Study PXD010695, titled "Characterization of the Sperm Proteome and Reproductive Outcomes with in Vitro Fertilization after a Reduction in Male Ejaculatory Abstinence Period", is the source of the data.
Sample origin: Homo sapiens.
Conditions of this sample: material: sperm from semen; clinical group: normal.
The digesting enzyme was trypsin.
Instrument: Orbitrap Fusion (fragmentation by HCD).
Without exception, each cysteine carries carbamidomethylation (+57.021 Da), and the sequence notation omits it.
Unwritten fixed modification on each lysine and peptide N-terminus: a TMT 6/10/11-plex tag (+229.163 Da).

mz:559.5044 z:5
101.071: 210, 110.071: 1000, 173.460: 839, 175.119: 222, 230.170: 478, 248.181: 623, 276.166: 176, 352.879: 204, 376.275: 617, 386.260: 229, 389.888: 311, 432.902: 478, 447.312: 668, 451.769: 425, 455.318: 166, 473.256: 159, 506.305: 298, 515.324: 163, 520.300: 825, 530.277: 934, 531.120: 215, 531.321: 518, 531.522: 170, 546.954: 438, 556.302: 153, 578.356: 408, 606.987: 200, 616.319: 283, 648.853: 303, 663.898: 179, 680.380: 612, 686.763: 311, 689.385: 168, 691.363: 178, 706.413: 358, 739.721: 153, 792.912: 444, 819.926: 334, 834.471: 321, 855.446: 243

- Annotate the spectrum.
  {"Imm-Q": 101.071, "Imm-H": 110.071, "whole tag": 230.170, "y1": 376.275, "b6+++": 389.888, "b7+++": 432.902, "y2": 447.312, "b4++": 451.769, "b5++": 520.300, "b10+++": 546.954, "y3": 578.356, "b12+++": 616.319, "b7++": 648.853, "y4-NH3": 689.385, "y10-NH3++": 691.363, "y4": 706.413, "b10++": 819.926, "y5": 834.471, "b11++": 855.446}

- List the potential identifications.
  * ADKEHQEVQDAHIQQMAK 99%

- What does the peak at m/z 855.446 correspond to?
  m/z 855.446 is assigned as b11++, that is, the first 11 residues (ADKEHQEVQDA), charge 2+.

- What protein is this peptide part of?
  Cilia- and flagella- associated protein 210 (CFAP210, Q0VFZ6), residues 424 to 441.

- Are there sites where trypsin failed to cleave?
  n = 1; after K3.

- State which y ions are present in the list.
  y1, y2, y3, y4 and y5.